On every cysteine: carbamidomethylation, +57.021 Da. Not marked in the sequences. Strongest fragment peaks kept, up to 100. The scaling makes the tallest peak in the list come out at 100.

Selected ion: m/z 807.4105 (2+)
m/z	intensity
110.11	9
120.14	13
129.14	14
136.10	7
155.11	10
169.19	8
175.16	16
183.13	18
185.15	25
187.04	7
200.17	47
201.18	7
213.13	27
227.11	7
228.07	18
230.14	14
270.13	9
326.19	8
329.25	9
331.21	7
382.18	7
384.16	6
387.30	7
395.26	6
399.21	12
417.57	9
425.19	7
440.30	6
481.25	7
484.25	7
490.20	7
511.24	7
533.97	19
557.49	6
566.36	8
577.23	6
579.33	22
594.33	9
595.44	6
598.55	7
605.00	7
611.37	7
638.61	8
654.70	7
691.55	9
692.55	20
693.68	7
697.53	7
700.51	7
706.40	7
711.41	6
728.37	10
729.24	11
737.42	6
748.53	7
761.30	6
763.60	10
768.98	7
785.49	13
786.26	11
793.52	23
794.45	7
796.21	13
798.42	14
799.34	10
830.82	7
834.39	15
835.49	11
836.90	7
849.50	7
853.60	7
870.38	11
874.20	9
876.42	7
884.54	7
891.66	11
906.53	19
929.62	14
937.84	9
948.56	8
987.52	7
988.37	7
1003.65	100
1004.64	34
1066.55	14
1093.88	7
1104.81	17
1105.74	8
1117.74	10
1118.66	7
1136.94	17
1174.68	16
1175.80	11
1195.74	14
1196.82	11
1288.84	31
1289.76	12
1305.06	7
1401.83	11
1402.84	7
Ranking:
1. SAFLEHMTYFLVR (strong)
Calculated monoisotopic mass: 1612.8072 Da
Precursor mass error: -0.5 ppm
Intensity explained: 12%
Backbone bonds with an ion: 7 of 12
Taxon: Toxoplasma gondii
Observed mass: 1612.806 Da
Order not shown by the fragments: S1-A2, F3-L4, M7-T8, Y9-F10, L11-V12
Fragment ions: H immonium = 110.11; F immonium = 120.14; Y immonium = 136.10; y1+ = 175.16; y3+ = 387.30; y8++ = 533.97; y9++ = 598.55; y5+ = 697.53; y11++ = 728.37; y7+ = 929.62; y8+ = 1066.55; y9+ = 1195.74; y9+ M+1 = 1196.82

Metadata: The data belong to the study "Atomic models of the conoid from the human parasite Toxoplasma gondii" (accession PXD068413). The sample derives from Toxoplasma gondii. Peptides were produced with trypsin as the protease. Instrument used: Orbitrap Eclipse. Expect fragment mass errors of up to 0.5 m/z.